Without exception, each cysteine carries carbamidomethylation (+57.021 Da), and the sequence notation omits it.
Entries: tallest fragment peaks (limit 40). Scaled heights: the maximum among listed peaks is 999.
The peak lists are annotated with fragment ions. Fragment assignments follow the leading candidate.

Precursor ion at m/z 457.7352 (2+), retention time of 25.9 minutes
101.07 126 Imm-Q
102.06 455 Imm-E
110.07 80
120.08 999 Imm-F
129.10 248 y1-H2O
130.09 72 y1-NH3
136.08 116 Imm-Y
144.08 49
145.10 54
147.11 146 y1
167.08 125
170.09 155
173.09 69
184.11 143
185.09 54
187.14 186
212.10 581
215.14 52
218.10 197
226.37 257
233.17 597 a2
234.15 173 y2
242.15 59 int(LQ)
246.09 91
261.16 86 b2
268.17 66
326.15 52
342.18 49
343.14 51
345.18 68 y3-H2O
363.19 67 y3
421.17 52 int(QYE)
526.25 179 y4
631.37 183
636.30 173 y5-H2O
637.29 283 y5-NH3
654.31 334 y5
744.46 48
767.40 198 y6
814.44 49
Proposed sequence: FLQYESK (prob. 99%)
PTMs: none | Monoisotopic mass: 913.4545 Da | Explained intensity: 63% | Cleavages seen: 6 of 6 | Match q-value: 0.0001 | Residues whose order the peaks leave open: none

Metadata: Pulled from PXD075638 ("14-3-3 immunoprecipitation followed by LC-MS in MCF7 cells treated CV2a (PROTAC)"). The sample derives from Homo sapiens. Sample conditions: strain: MCF7; material: cells; extract: pan-14-3-3 immunoprecipitation. The digesting enzyme was trypsin. MS instrument: Orbitrap Exploris 480 | fragmentation: HCD.